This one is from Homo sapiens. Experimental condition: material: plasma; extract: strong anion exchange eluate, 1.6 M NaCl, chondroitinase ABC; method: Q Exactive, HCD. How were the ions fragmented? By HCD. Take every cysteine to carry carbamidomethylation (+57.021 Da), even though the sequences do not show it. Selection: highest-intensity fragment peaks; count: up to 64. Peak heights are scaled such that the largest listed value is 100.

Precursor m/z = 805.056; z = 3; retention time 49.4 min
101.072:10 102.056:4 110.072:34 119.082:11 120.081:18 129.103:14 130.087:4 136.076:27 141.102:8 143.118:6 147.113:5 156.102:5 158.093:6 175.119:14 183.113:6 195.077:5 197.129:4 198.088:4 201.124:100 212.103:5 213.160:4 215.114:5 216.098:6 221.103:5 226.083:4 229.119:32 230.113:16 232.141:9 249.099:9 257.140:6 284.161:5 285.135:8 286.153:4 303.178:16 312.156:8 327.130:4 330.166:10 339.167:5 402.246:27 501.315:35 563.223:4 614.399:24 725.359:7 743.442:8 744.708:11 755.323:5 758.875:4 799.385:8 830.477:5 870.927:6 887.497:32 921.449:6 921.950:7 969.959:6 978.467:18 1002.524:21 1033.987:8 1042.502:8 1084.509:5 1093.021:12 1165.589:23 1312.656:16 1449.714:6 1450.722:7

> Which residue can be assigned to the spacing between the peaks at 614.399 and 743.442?
The spacing of 129.043 matches glutamate (E), whose residue mass is 129.043.

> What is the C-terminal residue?
That is arginine (R).

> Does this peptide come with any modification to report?
No reportable modification.

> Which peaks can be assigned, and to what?
* 175.119 = y1 +R
* 232.141 = y2 +G
* 303.178 = y3 +A
* 402.246 = y4 +V
* 501.315 = y5 +V
* 614.399 = y6 +I
* 743.442 = y7 +E
* 830.477 = y8 +S
* 887.497 = y9 +G
* 1002.524 = y10 +D
* 1165.589 = y11 +Y
* 1312.656 = y12 +F
* 1449.714 = y13 +H
* 725.359 = y13++
* 870.927 = y15++ +YQ
* 921.449 = y16++ +T
* 978.467 = y17++ +N
* 1042.502 = y18++ +Q
* 1093.021 = y19++ +T
* 229.119 = b2 +DL
* 330.166 = b3 +T
* 158.093 = y1-NH3
* 215.114 = y2-NH3
* 286.153 = y3-NH3
* 969.959 = y17-NH3++
* 1033.987 = y18-NH3++
* 1084.509 = y19-NH3++
* 312.156 = b3-H2O
* 755.323 = b12-NH3++
* 201.124 = a2
* 799.385 = prec-NH3+++
* 198.088 = int. NT-H2O
* 212.103 = int. TQ-H2O
* 213.160 = int. IV
* 216.098 = int. NT
* 230.113 = int. TQ
* 257.140 = int. HF-CO
* 285.135 = int. HF
* 563.223 = int. HFYD
* 101.072 = imm(Q)
* 102.056 = imm(E)
* 110.072 = imm(H)
* 120.081 = imm(F)
* 136.076 = imm(Y)
* 921.950 = y16++ 13C
* 1450.722 = y13 13C

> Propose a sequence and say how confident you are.
* DLTQNTYQHFYDGSEIVVAGR | 0.99

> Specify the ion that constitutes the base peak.
That's a2 at m/z 201.124, in other words the first 2 residues (DL), charge 1+, minus CO.

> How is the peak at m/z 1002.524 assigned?
The peak at m/z 1002.524 belongs to y10, i.e. the last 10 residues (DGSEIVVAGR), charge 1+.